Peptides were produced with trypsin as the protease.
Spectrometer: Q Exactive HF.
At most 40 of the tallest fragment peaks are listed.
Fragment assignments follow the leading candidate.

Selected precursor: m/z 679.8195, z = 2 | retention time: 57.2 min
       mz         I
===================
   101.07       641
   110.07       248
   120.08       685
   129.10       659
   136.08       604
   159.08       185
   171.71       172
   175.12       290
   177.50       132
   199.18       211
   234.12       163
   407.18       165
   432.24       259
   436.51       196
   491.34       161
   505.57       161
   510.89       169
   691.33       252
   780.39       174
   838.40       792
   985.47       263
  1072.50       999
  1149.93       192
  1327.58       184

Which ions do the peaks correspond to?
| m/z | ion |
|---|---|
| 1072.50 | y8 |
| 838.40 | y6 |
| 120.08 | imm. F |
| 101.07 | imm. Q |
| 175.12 | y1 |
| 985.47 | y7 |
| 432.24 | y3 |
| 691.33 | y5 |
| 159.08 | b2 |

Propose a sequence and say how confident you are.
TGQSFFC(+57.02)VWAR
P(correct): 0.99

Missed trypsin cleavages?
Zero missed sites.

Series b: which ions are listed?
b2.